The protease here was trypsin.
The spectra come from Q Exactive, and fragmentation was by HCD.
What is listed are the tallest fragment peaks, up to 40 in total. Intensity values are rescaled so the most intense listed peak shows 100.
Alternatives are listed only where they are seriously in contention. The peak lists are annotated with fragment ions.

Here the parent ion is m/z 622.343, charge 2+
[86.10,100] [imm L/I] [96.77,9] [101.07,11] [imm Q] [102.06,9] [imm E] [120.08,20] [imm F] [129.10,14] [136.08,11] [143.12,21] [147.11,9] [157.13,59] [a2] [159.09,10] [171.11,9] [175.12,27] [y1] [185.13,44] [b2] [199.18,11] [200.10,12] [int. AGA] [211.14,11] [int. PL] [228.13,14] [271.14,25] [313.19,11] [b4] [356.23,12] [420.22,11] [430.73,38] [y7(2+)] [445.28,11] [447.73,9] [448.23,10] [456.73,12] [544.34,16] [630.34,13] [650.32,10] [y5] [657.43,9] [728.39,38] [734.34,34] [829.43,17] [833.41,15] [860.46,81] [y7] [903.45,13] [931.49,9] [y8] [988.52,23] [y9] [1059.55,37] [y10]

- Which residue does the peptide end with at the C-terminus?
  Arginine (R).

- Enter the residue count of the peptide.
  A total of 12 residues.

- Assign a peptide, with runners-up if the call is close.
  AIAGAPLQEAFR
Assignment confidence: 0.99
Other possibilities: none

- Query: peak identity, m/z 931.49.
  The ion y8 gives the peak at m/z 931.49; it corresponds to the last 8 residues (APLQEAFR), charge 1+.

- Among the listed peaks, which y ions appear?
  y1, y5, y7, y8, y9 and y10.